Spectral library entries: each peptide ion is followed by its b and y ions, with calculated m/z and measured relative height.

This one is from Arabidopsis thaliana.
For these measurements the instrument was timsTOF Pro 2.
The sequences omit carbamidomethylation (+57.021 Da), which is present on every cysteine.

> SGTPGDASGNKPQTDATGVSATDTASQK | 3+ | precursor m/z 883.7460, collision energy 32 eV
362.20	606 = y3
433.24	723 = y4
515.21	682 = b6
534.29	427 = y5
586.25	448 = b7
649.32	379 = y6
673.28	634 = b8
707.32	489 = b15++
742.83	689 = b16++
750.36	572 = y7
793.36	813 = b17++
821.40	469 = y8
871.40	999 = b19++
908.43	510 = y9
1000.96	772 = b22++
1007.50	434 = y10
1064.52	972 = y11
1068.01	593 = y22++
1154.04	531 = y24++
1236.61	310 = y13

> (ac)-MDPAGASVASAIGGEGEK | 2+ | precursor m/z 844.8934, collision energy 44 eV
386.14	297 = b3
457.18	602 = b4
514.20	480 = b5
576.26	572 = y6
585.23	999 = b6
689.35	762 = y7
771.33	183 = b8
842.37	473 = b9
847.42	694 = y9
918.45	496 = y10
1017.52	511 = y11
1104.55	640 = y12
1232.61	404 = y14
1303.65	236 = y15
1400.70	359 = y16

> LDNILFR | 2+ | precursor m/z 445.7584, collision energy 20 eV
229.12	254 = b2
322.19	391 = y2
343.16	455 = b3
435.27	278 = y3
548.36	431 = y4
662.40	379 = y5
777.43	999 = y6

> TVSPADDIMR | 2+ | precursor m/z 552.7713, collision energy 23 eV
288.16	458 = b3
534.27	862 = y4
649.30	387 = y5
720.33	577 = y6
817.39	523 = y7
904.42	999 = y8

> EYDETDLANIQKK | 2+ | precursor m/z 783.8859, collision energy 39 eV
403.27	863 = y3
516.35	562 = y4
630.39	863 = y5
701.43	815 = y6
814.51	999 = y7
929.54	572 = y8
937.38	242 = b8
1030.59	805 = y9
1159.63	854 = y10
1274.66	757 = y11